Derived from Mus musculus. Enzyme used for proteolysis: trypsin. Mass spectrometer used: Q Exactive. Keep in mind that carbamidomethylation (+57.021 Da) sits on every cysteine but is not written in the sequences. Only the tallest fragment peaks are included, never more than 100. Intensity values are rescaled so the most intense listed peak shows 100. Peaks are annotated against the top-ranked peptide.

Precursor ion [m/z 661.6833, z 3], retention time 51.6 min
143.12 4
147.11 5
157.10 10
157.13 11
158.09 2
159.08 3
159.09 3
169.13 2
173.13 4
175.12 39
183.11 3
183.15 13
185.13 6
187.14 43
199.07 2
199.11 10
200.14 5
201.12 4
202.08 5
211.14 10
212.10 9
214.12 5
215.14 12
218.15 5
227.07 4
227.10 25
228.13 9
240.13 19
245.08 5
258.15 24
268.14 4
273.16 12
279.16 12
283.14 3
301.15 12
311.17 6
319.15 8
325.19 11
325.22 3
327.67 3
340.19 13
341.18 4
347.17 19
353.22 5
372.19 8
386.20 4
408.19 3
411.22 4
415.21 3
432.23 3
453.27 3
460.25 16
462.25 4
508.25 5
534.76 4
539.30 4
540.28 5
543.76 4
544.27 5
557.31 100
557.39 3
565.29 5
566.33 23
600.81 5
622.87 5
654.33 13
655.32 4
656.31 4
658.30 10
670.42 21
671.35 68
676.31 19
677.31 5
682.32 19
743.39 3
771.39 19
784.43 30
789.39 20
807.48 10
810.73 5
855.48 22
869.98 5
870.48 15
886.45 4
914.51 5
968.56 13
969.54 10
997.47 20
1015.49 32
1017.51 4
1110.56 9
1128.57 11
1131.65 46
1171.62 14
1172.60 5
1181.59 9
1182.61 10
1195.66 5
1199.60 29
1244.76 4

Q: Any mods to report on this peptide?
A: No modification to report.

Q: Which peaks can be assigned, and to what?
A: y5 at 557.31, y6 at 671.35, y1 at 175.12, b8 at 1015.49, y7 at 784.43, b10 at 1199.60, int(PE) at 227.10, y8 at 855.48, b8-H2O at 997.47, b6 at 789.39, y3 at 347.17, b5 at 676.31, b6-H2O at 771.39, y4 at 460.25, a10 at 1171.62, int(IP-CO) at 183.15, y9 at 968.56, int(IPE) at 340.19, y6-NH3 at 654.33, y5 2+ at 279.16, int(INP) at 325.19, int(LA-CO) at 157.13, b9 at 1128.57, b5-H2O at 658.30, int(IP) at 211.14, int(PE-CO) at 199.11, int(IN) at 228.13, b9-H2O at 1110.56, int(NP) at 212.10, b10-H2O at 1181.59, int(LA) at 185.13, y15 2+ at 869.98, b2 at 245.08, y5-NH3 at 540.28, int(IN-CO) at 200.14, b8 2+ at 508.25, int(PELA) at 411.22, b2-H2O at 227.07, b7 at 886.45, y5-H2O at 539.30, y6-NH3 2+ at 327.67, int(IPEL) at 453.27, int(FQR) at 432.23, y1-NH3 at 158.09

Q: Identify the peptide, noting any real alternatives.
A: EDFQRIPELAINPLGDR
Conf.: 0.99

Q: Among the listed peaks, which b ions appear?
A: b2, b5, b6, b7, b8, b9 and b10.

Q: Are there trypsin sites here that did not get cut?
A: Missed cleavage count: 1; located after R5.